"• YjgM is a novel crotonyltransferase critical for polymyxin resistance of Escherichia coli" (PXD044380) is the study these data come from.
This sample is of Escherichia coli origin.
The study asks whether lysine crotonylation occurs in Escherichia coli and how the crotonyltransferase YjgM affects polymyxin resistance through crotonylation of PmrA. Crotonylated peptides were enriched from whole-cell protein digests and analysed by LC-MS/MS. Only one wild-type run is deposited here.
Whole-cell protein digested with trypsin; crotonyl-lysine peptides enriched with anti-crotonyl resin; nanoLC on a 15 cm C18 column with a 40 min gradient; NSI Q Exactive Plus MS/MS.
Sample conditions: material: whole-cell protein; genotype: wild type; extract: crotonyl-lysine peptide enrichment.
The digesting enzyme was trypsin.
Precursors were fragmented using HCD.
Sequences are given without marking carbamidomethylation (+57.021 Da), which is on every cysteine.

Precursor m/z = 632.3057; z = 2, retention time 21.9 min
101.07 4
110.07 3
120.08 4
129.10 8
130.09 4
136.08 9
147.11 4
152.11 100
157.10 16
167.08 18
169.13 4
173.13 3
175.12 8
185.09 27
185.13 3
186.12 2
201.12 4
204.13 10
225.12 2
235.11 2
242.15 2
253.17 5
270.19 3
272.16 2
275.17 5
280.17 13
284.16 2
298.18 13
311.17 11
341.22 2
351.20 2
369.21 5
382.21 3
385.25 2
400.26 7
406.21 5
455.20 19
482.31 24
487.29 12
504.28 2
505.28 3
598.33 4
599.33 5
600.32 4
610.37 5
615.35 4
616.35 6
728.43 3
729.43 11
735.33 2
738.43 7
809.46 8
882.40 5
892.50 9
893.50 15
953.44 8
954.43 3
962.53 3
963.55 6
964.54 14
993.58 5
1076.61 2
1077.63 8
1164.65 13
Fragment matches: 147.11 -> y1 | 204.13 -> y2 | 275.17 -> y3 | 406.21 -> y4 | 505.28 -> y5 | 735.33 -> y7 | 882.40 -> y8 | 953.44 -> y9 | 311.17 -> b2 | 382.21 -> b3 | 129.10 -> y1-H2O | 130.09 -> y1-NH3 | 186.12 -> y2-H2O | 120.08 -> imm F
Candidate sequences:
1) NK(+68.03)AFDDVMAGK: probable
Mods: crotonylation on K2
Chemical formula: C55H86N14O18S
Precursor mass error: +0.3 ppm
Bond coverage: 8 of 10
Organism: Escherichia coli
Order not shown by the fragments: N1-K2